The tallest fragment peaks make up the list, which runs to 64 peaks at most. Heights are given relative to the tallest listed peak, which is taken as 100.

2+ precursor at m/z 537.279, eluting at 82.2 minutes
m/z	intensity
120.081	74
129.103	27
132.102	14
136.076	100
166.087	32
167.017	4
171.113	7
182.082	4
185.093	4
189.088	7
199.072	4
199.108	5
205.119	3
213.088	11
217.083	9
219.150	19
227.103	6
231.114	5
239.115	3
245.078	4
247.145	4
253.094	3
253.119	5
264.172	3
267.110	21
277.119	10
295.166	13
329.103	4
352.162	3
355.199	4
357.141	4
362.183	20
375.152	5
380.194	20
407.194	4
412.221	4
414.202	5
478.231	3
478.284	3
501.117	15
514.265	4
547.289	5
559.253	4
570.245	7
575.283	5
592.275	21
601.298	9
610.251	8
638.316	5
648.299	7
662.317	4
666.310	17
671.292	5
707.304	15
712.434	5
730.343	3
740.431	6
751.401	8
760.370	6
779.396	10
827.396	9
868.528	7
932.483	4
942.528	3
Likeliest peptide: KYDSTAIYL 99%
Monoisotopic mass: 1072.5441 Da | Intensity explained: 28% | Backbone bonds with an ion: 4 of 8 | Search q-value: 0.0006 | Species: Homo sapiens | Stretches of unproven order: K1-D3, S4-A6
Marked peaks: y(1) (132.102) | immonium Y (136.076) | a(2) (264.172) | y(2) (295.166) | int(DSTA) (375.152) | b(3) (407.194) | a(6) (638.316) | b(6)-H2O (648.299) | b(6) (666.310) | a(7) (751.401) | b(7) (779.396)

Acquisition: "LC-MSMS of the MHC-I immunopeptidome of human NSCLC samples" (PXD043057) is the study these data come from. The sample material stems from Homo sapiens. Sample details: material: lung tumor tissue; clinical group: non-small cell lung carcinoma; extract: MHC class I immunoprecipitation (W6/32), eluted peptides. Peptides analyzed as is, no protease digest. Instrument of acquisition: orbitrap.